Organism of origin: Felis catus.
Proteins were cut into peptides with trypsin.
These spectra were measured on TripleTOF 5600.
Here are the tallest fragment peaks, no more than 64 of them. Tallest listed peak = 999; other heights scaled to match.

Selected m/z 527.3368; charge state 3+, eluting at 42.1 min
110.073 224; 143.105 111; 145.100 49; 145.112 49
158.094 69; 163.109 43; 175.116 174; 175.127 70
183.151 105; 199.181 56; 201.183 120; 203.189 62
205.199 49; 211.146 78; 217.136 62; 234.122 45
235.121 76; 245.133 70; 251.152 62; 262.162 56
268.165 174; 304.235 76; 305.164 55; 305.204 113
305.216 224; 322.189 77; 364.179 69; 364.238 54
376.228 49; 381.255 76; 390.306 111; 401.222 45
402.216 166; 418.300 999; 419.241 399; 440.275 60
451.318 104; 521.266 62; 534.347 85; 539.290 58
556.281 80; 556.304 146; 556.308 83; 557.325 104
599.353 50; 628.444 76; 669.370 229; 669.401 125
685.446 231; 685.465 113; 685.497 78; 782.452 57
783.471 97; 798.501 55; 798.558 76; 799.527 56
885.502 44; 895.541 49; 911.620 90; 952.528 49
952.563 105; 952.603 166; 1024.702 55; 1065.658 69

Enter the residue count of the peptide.
Length: 11 residues.

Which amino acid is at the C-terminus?
Arginine, i.e. R.

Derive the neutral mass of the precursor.
1578.989 Da. Working: subtract the proton mass 1.00728 from the m/z, then multiply by 3.

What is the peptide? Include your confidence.
[iTRAQ8plex]-LPLGLLLHPFR [secure, 99%]

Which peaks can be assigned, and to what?
418.300 -> b1 | 419.241 -> y3 | 685.446 -> b4 | 669.370 -> y5 | 110.073 -> Imm-H | 175.116 -> y1 | 268.165 -> int(PLG) | 402.216 -> y3-NH3 | 556.304 -> y4 | 390.306 -> a1 | 952.563 -> y8 | 911.620 -> b6 | 322.189 -> y2 | 628.444 -> b3 | 158.094 -> y1-NH3 | 1065.658 -> y9 | 782.452 -> y6 | 305.164 -> y2-NH3 | 1024.702 -> b7 | 895.541 -> y7

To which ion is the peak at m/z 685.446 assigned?
Assignment for m/z 685.446: b4, i.e. the first 4 residues (LPLG), charge 1+.

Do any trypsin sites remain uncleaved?
It has none.

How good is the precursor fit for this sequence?
The error is -2.0 ppm, given a calculated m/z of 527.3378.